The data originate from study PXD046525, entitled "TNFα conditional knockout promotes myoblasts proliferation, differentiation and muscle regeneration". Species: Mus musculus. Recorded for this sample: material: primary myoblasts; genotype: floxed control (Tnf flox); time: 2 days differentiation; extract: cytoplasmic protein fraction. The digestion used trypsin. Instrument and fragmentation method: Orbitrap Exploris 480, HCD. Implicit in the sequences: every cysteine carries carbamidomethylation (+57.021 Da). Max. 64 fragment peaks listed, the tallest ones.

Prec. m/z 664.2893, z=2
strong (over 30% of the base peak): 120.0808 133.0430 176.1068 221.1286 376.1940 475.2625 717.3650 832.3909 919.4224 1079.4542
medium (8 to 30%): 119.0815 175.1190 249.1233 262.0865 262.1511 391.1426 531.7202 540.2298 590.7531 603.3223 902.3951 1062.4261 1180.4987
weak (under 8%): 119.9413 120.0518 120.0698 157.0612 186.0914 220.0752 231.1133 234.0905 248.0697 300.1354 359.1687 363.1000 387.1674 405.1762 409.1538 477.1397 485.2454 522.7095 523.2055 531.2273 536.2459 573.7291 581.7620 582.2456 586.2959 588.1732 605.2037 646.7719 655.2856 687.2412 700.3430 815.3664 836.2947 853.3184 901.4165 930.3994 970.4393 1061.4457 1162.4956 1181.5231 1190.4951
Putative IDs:
#1 FTCSDNQVNSR, probability 0.99
Modified residues: only the fixed ones; Molecular formula: C52H82N18O21S; Precursor error: +1.3 ppm; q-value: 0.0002
Annotation: 120.0808 [imm F], 133.0430 [imm C(cam)], 175.1190 [y1], 220.0752 [internal CS-CO], 221.1286 [a2], 231.1133 [b2-H2O], 234.0905 [internal TC-CO], 248.0697 [internal CS], 249.1233 [b2], 262.0865 [internal TC], 262.1511 [y2], 359.1687 [y3-NH3], 363.1000 [internal CSD], 376.1940 [y3], 391.1426 [b3-H2O], 409.1538 [b3], 475.2625 [y4], 477.1397 [internal CSDN], 531.2273 [y9-H2O(2+)], 531.7202 [y9-NH3(2+)], 540.2298 [y9(2+)], 582.2456 [y10-NH3(2+)], 586.2959 [y5-NH3], 590.7531 [y10(2+)], 603.3223 [y5], 655.2856 [precursor-H2O(2+)], 700.3430 [y6-NH3], 717.3650 [y6], 815.3664 [y7-NH3], 832.3909 [y7], 836.2947 [b7-NH3], 853.3184 [b7], 901.4165 [y8-H2O], 902.3951 [y8-NH3], 919.4224 [y8], 1061.4457 [y9-H2O], 1062.4261 [y9-NH3], 1079.4542 [y9], 1162.4956 [y10-H2O], 1180.4987 [y10]